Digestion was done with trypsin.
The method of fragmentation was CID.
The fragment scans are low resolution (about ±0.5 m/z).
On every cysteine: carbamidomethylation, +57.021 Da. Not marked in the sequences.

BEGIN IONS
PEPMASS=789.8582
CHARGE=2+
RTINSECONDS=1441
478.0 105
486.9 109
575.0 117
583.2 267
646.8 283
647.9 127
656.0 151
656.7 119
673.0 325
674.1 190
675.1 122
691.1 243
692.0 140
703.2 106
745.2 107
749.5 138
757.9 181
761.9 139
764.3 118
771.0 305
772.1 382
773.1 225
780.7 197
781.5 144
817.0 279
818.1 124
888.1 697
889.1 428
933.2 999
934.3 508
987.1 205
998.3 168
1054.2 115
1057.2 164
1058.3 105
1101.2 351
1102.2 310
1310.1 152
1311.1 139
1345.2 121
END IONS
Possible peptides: {"SM[Oxidation]SGVNVANDTDQPK": 0.99}
Modifications: oxidation on M2
Chemical formula: C62H103N19O27S
Matched intensity: 43%
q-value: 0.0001
Measured neutral mass: 1577.702 Da
Residues whose order the peaks leave open: S1-V5, D10-T11, D12-K15
Peak labels: y(4) = 486.9, y(6) +DT = 703.2, y(7) +N = 817.0, y(8) +A = 888.1, y(9) +V = 987.1, y(10) +N = 1101.2, b(5) = 478.0, b(7) +NV = 691.1, b(8) +A = 761.9, b(6)-NH3 = 575.0, b(8)-NH3 = 745.2, b(7)-H2O or y(13)++ = 673.0, prec-H2O++ = 780.7, b(7) M+1 = 692.0, y(7) M+1 = 818.1, y(8) M+1 = 889.1, y(10) M+1 = 1102.2